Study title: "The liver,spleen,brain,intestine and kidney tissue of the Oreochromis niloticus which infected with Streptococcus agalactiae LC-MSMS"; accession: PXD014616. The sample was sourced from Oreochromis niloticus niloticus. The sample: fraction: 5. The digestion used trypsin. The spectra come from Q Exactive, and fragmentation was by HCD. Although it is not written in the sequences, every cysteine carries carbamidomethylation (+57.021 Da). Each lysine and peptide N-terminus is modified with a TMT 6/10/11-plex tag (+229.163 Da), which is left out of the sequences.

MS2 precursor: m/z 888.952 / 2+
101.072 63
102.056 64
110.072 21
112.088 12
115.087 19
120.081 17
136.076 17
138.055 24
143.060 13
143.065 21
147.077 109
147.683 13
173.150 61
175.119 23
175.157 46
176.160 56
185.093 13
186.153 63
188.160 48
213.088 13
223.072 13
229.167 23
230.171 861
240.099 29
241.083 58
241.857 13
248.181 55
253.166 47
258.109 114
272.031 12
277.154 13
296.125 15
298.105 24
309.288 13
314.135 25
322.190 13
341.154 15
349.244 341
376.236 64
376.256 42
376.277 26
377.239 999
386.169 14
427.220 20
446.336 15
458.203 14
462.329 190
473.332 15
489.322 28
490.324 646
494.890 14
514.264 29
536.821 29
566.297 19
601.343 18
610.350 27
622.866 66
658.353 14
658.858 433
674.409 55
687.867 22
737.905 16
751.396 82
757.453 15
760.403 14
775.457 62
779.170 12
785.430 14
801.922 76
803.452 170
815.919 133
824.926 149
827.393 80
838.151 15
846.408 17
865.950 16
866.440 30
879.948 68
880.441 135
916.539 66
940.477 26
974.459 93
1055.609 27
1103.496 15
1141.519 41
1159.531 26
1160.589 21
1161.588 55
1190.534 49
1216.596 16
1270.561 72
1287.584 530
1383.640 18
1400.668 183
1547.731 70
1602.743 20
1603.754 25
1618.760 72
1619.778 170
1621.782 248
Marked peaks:
101.072  Imm-Q
102.056  Imm-E
112.088  Imm-R-NH3
120.081  Imm-F
147.077  y1
185.093  PS internal
230.171  tag ion
258.109  y2-H2O
296.125  PSE-H2O internal
314.135  PSE internal
349.244  a1
377.239  b1
386.169  y3-H2O
427.220  LPSE internal
458.203  REDG internal
462.329  a2
490.324  b2
514.264  LRED internal
536.821  b7(2+)
601.343  b8(2+)
658.858  b9(2+)
674.409  b4
751.396  b11(2+)
775.457  a5
803.452  b5
815.919  b12(2+)
879.948  parent-H2O(2+)
880.441  parent-NH3(2+)
916.539  b6
974.459  y8
1055.609  b7-NH3
1103.496  y9
1190.534  y10
1270.561  y11-NH3
1287.584  y11
1383.640  y12-NH3
1400.668  y12
Candidate sequences:
1. FLPSELREDGQEQ [confident]
Mods: only the fixed ones | Molecular formula: C74[13C]4H122N19[15N]O27 | Calculated mass: 1775.8893 Da | Bond coverage: 11 of 12 | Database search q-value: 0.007 | Source protein: Talin 1 (TLN1, I3K0F0) | Organism: Oreochromis niloticus | Measured neutral mass: 1775.889 Da